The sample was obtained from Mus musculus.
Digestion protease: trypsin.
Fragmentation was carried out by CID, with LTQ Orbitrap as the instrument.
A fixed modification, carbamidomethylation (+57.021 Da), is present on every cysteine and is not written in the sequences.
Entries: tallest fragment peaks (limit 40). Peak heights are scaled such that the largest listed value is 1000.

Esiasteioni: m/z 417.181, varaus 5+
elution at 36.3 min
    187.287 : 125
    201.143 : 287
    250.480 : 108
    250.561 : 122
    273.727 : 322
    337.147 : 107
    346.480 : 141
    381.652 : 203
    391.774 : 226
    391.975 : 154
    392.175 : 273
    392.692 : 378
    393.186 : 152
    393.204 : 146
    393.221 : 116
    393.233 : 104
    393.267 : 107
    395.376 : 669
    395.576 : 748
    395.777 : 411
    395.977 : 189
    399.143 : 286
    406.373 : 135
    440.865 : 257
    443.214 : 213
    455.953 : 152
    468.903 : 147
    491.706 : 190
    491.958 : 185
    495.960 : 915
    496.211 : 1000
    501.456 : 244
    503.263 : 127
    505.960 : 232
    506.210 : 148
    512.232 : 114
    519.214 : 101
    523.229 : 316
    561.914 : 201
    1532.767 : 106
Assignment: TCHPEHFQCTSGHCVPK [probable]
PTMs: only the fixed ones
Molecular formula: C86H128N28O27S3
Calculated monoisotopic mass: 2080.8666 Da
Share of listed intensity explained: 22%
Bond coverage: 6 of 16
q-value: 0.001
Taxon: Mus musculus
Ion assignments: 346.480 [b8+++], 381.652 [b6++], 392.692 [y7++], 399.143 [b3+], 440.865 [y11+++], 443.214 [y8++], 503.263 [y4+], 519.214 [b8++], 523.229 [y9++], 561.914 [y14+++]